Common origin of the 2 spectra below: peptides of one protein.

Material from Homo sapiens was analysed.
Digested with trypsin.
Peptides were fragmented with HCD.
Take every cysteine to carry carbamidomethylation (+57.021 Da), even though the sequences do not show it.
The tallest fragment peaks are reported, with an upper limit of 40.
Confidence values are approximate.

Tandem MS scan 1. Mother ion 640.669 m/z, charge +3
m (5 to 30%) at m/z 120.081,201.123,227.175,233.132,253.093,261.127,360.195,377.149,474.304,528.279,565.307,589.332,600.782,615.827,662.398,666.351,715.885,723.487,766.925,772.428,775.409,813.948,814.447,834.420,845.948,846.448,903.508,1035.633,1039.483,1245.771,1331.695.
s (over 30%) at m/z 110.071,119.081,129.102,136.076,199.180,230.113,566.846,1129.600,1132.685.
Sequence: TQM(ox)LVTTPEKWDVVTR
Probability correct: 0.99
Could also be: none
Peaks accounted for: y(4) at 474.304 | y(5) +D at 589.332 | y(6) +W at 775.409 | y(7) +K at 903.508 | y(9) +PE at 1129.600 | y(9)²⁺ at 565.307 | y(10)²⁺ +T at 615.827 | y(11) +T at 1331.695 | y(11)²⁺ at 666.351 | y(12)²⁺ +V at 715.885 | y(13)²⁺ +L at 772.428 | y(14)²⁺ +M(ox) at 845.948 | b(2) +TQ at 230.113 | b(3) +M(ox) at 377.149 | y(14)-CH4SO²⁺ at 813.948 | int M(ox)LV at 360.195 | y(14)-CH4SO²⁺ iso1 at 814.447 | y(14)²⁺ iso1 at 846.448

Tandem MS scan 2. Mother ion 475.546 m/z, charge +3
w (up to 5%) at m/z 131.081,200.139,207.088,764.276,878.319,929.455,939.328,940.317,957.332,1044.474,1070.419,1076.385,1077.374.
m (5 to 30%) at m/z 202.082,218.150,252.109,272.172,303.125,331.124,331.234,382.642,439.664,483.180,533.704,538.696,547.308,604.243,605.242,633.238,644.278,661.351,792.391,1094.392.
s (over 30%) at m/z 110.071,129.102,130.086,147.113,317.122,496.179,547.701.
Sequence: HNEDHMNSELAK
Probability correct: 0.99
Could also be: none
Peaks accounted for: y(1) +K at 147.113 | y(2) +A at 218.150 | y(3) +L at 331.234 | y(5) +SE at 547.308 | y(6) +N at 661.351 | y(7) +M at 792.391 | y(8) +H at 929.455 | y(9) +D at 1044.474 | y(11)²⁺ +NE at 644.278 | b(2) +HN at 252.109 | b(4) +ED at 496.179 | b(5) +H at 633.238 | b(5)²⁺ at 317.122 | b(6) +M at 764.276 | b(6)²⁺ at 382.642 | b(7) +N at 878.319 | b(7)²⁺ at 439.664 | b(8)²⁺ +S at 483.180 | b(9) +E at 1094.392 | b(9)²⁺ at 547.701 | b(10)²⁺ +L at 604.243 | y(1)-H2O at 129.102 | y(1)-NH3 at 130.086 | y(2)-H2O at 200.139 | b(9)-H2O at 1076.385 | b(9)-NH3 at 1077.374 | b(9)-H2O²⁺ at 538.696 | a(5) at 605.242 | int NS at 202.082 | int NSE at 331.124 | imm(H) at 110.071

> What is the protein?
Activating signal cointegrator 1 complex subunit 3 (ASCC3, Q8N3C0).